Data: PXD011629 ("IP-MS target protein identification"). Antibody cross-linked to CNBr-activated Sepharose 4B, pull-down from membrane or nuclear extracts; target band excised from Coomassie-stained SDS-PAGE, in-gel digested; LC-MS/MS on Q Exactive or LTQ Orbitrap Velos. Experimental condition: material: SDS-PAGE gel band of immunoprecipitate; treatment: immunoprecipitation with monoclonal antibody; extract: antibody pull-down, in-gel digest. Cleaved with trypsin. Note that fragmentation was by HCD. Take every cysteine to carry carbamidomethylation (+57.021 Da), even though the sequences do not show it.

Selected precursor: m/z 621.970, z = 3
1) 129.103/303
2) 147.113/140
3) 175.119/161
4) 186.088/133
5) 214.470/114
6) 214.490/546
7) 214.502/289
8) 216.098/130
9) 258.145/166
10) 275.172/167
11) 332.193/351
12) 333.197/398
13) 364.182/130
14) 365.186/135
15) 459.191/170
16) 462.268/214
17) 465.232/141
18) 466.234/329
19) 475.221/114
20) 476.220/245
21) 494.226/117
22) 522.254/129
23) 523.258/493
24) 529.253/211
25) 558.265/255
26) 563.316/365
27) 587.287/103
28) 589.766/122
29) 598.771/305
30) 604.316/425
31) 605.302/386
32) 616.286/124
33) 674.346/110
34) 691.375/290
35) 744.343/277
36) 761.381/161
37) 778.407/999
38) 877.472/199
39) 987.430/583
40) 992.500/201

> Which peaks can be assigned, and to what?
m/z 175.119: y1
m/z 462.268: y4
m/z 529.253: b4
m/z 563.316: y5
m/z 616.286: b5
m/z 674.346: y6-NH3
m/z 691.375: y6
m/z 744.343: b6
m/z 761.381: y7-NH3
m/z 778.407: y7
m/z 877.472: y8
m/z 987.430: b8
m/z 992.500: y9

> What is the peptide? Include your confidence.
GRWESQQDVSQTTVSR
Chance of being right: 99%